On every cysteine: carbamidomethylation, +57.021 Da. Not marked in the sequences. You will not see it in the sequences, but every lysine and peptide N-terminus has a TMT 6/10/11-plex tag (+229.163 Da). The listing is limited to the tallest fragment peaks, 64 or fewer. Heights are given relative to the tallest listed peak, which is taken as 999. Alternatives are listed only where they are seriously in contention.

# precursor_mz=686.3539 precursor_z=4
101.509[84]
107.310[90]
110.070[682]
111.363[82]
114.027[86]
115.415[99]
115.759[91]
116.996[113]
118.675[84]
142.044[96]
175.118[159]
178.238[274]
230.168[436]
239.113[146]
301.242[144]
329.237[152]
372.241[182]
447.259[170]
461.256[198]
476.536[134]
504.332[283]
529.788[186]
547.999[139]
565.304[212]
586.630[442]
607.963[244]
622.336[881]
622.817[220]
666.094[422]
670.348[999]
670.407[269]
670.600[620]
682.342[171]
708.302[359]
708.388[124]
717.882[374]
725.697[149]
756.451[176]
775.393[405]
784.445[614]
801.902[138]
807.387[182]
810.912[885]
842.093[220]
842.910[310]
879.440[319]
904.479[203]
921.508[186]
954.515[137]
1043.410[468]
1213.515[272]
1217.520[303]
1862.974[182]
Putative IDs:
  AAVAAGNHHADMEM(ox)KDDQK 0.50
  AAVAAGNHHADM(ox)EMKDDQK 0.45
Same sequence; the site is what is uncertain.
Precursor neutral mass: 2741.386 Da
Fragment assignments (first sequence):
101.509[84] "?"
107.310[90] "?"
110.070[682] "immonium H"
111.363[82] "?"
114.027[86] "?"
115.415[99] "?"
115.759[91] "?"
116.996[113] "?"
118.675[84] "?"
142.044[96] "?"
175.118[159] "?"
178.238[274] "?"
230.168[436] "intact tag"
239.113[146] "?"
301.242[144] "?"
329.237[152] "?"
372.241[182] "b2"
447.259[170] "?"
461.256[198] "b8++"
476.536[134] "?"
504.332[283] "y2"
529.788[186] "b9++"
547.999[139] "?"
565.304[212] "b10++"
586.630[442] "?"
607.963[244] "y11+++"
622.336[881] "?"
622.817[220] "b11++"
666.094[422] "?"
670.348[999] "b15+++"
670.407[269] "b6"
670.600[620] "?"
682.342[171] "?"
708.302[359] "?"
708.388[124] "?"
717.882[374] "?"
725.697[149] "?"
756.451[176] "a7"
775.393[405] "y9-CH4SO++"
784.445[614] "b7"
801.902[138] "?"
807.387[182] "y9++"
810.912[885] "y10-CH4SO++"
842.093[220] "?"
842.910[310] "y10++"
879.440[319] "?"
904.479[203] "b8-NH3"
921.508[186] "b8"
954.515[137] "?"
1043.410[468] "?"
1213.515[272] "?"
1217.520[303] "?"
1862.974[182] "?"

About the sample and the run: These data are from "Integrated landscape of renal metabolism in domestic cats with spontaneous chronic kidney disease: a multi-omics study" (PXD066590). The analysed material came from Felis catus. Digestion protease: trypsin. The instrument was Orbitrap Fusion Lumos.